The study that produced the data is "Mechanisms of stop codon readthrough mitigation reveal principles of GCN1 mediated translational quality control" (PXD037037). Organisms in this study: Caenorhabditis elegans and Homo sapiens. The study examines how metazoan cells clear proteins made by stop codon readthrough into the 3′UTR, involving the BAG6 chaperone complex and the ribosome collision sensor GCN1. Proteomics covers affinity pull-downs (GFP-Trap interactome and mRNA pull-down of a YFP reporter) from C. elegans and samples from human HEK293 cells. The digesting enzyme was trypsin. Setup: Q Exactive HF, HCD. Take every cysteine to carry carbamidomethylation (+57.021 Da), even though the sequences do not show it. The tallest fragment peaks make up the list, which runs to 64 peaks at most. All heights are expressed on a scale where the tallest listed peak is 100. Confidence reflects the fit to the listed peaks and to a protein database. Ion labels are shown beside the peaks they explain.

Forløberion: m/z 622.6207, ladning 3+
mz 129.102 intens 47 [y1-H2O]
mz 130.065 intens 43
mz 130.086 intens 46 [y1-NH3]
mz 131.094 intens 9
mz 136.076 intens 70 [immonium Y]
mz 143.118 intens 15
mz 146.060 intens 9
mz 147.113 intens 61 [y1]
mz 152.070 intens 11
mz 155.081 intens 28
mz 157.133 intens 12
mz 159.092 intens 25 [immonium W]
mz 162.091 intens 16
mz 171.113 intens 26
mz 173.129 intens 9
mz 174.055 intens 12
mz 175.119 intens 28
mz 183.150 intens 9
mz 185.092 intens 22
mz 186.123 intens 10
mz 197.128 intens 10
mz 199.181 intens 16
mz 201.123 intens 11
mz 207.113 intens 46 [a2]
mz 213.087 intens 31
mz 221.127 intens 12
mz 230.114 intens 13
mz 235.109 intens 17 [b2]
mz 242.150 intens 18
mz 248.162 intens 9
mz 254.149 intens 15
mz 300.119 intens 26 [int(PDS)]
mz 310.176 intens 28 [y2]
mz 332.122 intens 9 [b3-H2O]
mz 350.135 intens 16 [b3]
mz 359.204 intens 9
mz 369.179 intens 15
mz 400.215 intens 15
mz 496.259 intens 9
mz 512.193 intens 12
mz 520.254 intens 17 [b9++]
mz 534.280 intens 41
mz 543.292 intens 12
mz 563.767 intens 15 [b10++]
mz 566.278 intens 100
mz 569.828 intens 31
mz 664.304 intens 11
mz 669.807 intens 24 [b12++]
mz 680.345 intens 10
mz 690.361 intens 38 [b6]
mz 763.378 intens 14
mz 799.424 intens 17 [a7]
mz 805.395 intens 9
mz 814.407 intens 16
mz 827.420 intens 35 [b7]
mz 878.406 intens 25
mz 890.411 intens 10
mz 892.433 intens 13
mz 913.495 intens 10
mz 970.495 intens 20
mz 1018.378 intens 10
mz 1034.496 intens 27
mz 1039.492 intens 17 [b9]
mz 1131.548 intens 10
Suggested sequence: FSDALRHPDSPDW[Dioxidation]YK
Probability: 0.85
Not ruled out: another sequence or form (0.15)
Mods: dioxidation on W13
Mass error: +1.2 ppm
Intensity explained: 40%
Cleavages seen: 9 of 14
Protein match: Cytochrome oxidase c subunit VIb (cox-6b, Q9BL34)
Location: 22-36
Neutral mass: 1864.840 Da
Residues whose order the peaks leave open: F1-S2, A4-R6, P8-D9, P11-D12